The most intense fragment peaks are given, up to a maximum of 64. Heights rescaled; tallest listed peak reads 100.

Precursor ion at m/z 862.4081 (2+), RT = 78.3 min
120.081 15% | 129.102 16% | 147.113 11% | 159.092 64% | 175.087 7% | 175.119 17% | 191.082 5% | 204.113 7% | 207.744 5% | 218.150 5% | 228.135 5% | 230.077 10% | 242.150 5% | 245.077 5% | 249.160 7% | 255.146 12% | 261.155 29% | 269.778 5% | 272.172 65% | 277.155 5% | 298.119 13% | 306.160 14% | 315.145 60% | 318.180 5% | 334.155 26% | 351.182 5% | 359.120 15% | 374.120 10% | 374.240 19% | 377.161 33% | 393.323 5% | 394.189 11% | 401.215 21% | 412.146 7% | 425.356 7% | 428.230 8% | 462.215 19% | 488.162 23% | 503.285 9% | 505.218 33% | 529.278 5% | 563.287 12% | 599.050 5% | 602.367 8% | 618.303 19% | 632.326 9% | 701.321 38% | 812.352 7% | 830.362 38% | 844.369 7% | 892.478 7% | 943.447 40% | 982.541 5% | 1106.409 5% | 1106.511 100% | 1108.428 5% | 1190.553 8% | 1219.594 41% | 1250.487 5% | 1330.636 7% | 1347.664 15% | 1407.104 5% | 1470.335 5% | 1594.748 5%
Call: (carb)-FWQIYIEGQDEPR
How sure: 99%
Monoisotopic mass: 1722.8002 Da
From protein: Enhancer of mRNA-decapping protein 4 (EDC4, Q6P2E9)
Order taken from the database: G8-D10
Assignments: 1106.511: y9, 272.172: y2, 159.092: imm(W), 315.145: internal-WQ, 1219.594: y10, 943.447: y8, 830.362: y7, 701.321: y6, 505.218: b3, 377.161: b2, 401.215: y3, 618.303: b4, 175.119: y1, 120.081: imm(F), 1347.664: y11, 255.146: y2-NH3, 428.230: internal-WQI, 1190.553: b9-H2O, 1330.636: y11-NH3, 812.352: y7-H2O, 249.160: internal-IY-CO, 242.150: internal-QI, 277.155: internal-IY, 191.082: b1, 245.077: internal-DE

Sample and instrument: Source organism: Homo sapiens. Experimental condition: clinical group: histologically normal; time: adult; material: CD4+ T cells; extract: basic reversed-phase peptide fractionation; method: basic reversed-phase fractionation, LTQ Orbitrap Elite; fraction: 17. Proteolytic enzyme: trypsin. The method of fragmentation was HCD.